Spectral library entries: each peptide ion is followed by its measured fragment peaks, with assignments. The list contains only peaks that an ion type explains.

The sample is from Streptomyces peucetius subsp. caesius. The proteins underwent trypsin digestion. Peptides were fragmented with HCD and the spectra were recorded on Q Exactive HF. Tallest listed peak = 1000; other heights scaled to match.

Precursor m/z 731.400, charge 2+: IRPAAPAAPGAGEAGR
(112.087 47) <R-NH3 immonium>
(141.103 40) <PA-CO internal>
(158.092 54) <y1-NH3>
(169.099 60) <PA internal>
(175.119 130) <y1>
(240.135 121) <PAA internal>
(253.166 944) <b2-NH3>
(270.192 435) <b2>
(286.152 45) <y3-NH3>
(303.177 286) <y3>
(412.183 32) <PGAGE internal>
(438.281 32) <b4>
(479.261 48) <PAAPAA internal>
(481.325 33) <a5>
(492.292 56) <b5-NH3>
(509.320 73) <b5>
(596.809 107) <y14++>
(666.346 41) <y15-NH3++>
(674.857 41) <y15++>
(677.406 41) <b7>
(697.329 42) <y8-NH3>
(714.353 142) <y8>
(720.454 38) <a8>
(722.893 74) <precursor-NH3++>
(748.448 200) <b8>
(785.382 55) <y9>
(856.432 29) <y10>
(902.529 31) <b10>
(953.480 331) <y11>
(1024.522 64) <y12>
(1095.567 34) <y13>
(1131.625 61) <a13>
(1159.624 209) <b13>
(1192.609 1000) <y14>
(1287.670 55) <b15>
Match confidence: 0.99

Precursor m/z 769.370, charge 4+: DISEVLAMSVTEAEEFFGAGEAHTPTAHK
(213.159 226) <VL internal>
(217.082 628) <SE internal>
(229.119 874) <b2>
(231.097 275) <TE internal>
(259.092 196) <EE internal>
(284.170 261) <y2>
(298.140 410) <b3-H2O>
(302.134 259) <TEA internal>
(316.150 1000) <b3>
(330.127 213) <EAE internal>
(427.182 566) <b4-H2O>
(445.193 363) <b4>
(544.264 516) <b5>
(553.307 767) <y5>
(588.791 483) <y12++>
(654.362 294) <y6>
(662.330 235) <y13++>
(662.826 350) <y13++ M+1>
(735.855 294) <y14++>
(791.410 393) <y7>
(800.371 273) <y15++>
(859.419 198) <b8>
(862.456 278) <y8>
(955.924 201) <y18-H2O++>
(956.444 239) <y18-NH3++>
(1015.475 247) <y19++>
(1048.511 573) <y10>
(1158.558 260) <y12-H2O>
(1176.555 502) <y12>
(1323.645 283) <y13>
Match confidence: 0.99

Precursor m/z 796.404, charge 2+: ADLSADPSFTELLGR
(158.093 28) <y1-NH3>
(159.077 89) <a2>
(173.128 33) <LS-CO internal>
(175.119 112) <y1>
(183.113 24) <LS-H2O internal>
(185.092 29) <PS internal>
(187.071 73) <b2>
(201.124 116) <LS internal>
(213.088 23) <DP internal>
(229.119 26) <DL internal>
(232.140 71) <y2>
(272.161 32) <a3>
(274.104 61) <SAD internal>
(298.139 44) <DLS-H2O internal>
(300.155 98) <b3>
(316.150 28) <DLS internal>
(345.225 42) <y3>
(369.176 83) <b4-H2O>
(387.188 119) <b4>
(440.213 22) <b5-H2O>
(458.310 69) <y4>
(510.280 31) <y9++>
(555.244 21) <b6-H2O>
(573.252 22) <b6>
(587.355 35) <y5>
(688.397 90) <y6>
(835.467 44) <y7>
(922.499 76) <y8>
(1001.541 59) <y9-H2O>
(1019.553 1000) <y9>
(1134.578 168) <y10>
(1205.619 102) <y11>
(1292.660 107) <y12>
Match confidence: 0.99